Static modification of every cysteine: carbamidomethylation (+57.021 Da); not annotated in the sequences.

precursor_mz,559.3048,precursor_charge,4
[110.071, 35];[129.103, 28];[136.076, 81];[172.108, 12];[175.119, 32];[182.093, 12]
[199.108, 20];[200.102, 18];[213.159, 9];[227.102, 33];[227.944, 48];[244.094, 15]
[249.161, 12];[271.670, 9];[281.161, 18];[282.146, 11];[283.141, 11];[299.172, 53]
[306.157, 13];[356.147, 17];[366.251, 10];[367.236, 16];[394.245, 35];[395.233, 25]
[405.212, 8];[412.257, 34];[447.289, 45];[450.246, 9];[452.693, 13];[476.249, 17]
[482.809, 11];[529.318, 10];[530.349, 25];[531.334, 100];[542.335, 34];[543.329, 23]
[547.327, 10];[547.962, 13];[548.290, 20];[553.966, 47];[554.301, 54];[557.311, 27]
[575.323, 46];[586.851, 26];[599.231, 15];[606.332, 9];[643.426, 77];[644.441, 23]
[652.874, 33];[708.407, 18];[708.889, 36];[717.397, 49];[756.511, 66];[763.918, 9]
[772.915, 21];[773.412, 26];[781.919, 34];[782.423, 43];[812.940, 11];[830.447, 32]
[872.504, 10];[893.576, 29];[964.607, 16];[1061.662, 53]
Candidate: QAVLYPEENEPAHILNIKR (near certain, 99%)
Molecular formula: C100H160N28O30 | Monoisotopic mass: 2233.1855 Da | Error: +2.0 ppm | Intensity explained: 78% | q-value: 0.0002 | Order taken from the database: Q1-A2, N9-E10, L15-K18
Fragment annotation: 531.334: y9(2+); 136.076: imm(Y); 643.426: y5; 756.511: y6; 554.301: y14(3+) isotope; 299.172: b3; 1061.662: y9; 717.397: y12(2+); 553.966: y14(3+); 575.323: b5; 447.289: y7(2+); 782.423: y13(2+) isotope; 708.889: y12-NH3(2+); 394.245: b4-H2O; 110.071: imm(H); 781.919: y13(2+); 412.257: b4; 227.102: int(PE); 652.874: y11(2+); 175.119: y1; 830.447: y14(2+); 893.576: y7; 557.311: b5-H2O; 586.851: y10-H2O(2+); 773.412: y13-NH3(2+); 395.233: b4-NH3; 772.915: y13-H2O(2+); 199.108: int(PE-CO); 200.102: b2; 281.161: b3-H2O; 356.147: int(PEE); 964.607: y8; 244.094: int(EN); 599.231: int(PEENE); 306.157: int(PAH); 172.108: a2; 182.093: b2-H2O; 282.146: b3-NH3; 482.809: y8(2+); 547.327: a5; 213.159: int(VL)

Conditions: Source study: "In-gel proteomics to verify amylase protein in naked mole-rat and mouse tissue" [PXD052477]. Species in the dataset: Mus musculus and Heterocephalus glaber. Recorded for this sample: extract: in-gel tryptic digest. Enzymatic digestion was performed using trypsin. How were the spectra acquired? On Orbitrap Exploris 480, using HCD.